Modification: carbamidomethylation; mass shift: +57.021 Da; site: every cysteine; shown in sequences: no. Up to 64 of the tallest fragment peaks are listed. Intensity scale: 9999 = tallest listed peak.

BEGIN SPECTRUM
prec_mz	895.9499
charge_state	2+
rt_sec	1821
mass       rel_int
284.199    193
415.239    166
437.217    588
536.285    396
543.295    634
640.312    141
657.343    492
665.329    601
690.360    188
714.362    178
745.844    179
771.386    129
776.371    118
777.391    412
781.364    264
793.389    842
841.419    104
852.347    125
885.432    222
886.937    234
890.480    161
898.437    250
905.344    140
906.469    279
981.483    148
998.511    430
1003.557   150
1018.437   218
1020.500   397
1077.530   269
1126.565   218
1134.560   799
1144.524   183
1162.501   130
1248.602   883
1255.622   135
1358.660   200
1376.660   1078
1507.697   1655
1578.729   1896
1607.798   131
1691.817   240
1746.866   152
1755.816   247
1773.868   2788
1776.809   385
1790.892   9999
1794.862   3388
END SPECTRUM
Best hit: VIAMQNGGNIQEVFDR [very strong]
Mods: none
Molecular formula: C76H123N23O25S
Calculated monoisotopic mass: 1789.8781 Da
Precursor error: +4.0 ppm
Share of listed intensity explained: 72%
Bond coverage: 13 of 15
Measured neutral mass: 1789.885 Da
Explained peaks: 437.217 y3, 536.285 y4, 665.329 y5, 793.389 y6, 906.469 y7, 1020.500 y8, 1077.530 y9, 1134.560 y10, 1248.602 y11, 1376.660 y12, 1507.697 y13, 1578.729 y14, 1691.817 y15, 284.199 b3, 415.239 b4, 543.295 b5, 657.343 b6, 714.362 b7, 771.386 b8, 885.432 b9, 998.511 b10, 1126.565 b11, 1255.622 b12, 776.371 y6-NH3, 1358.660 y12-H2O, 745.844 y13-NH3^2+, 781.364 y14-NH3^2+, 640.312 b6-NH3, 981.483 b10-NH3, 886.937 prec-H2O^2+, 1790.892 prec

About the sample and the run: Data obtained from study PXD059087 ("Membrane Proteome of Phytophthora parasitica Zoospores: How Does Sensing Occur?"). Sample species: Phytophthora nicotianae. Experimental condition: material: zoospore flagella membrane fraction; time: zoospore stage; medium: V8 liquid medium, then 2% water agar for 7 days, zoospores released in water; extract: membrane-enriched (Mem-PER), SDS-PAGE gel band in-gel tryptic digest. Proteins were proteolysed with trypsin. Instrument: timsTOF Pro.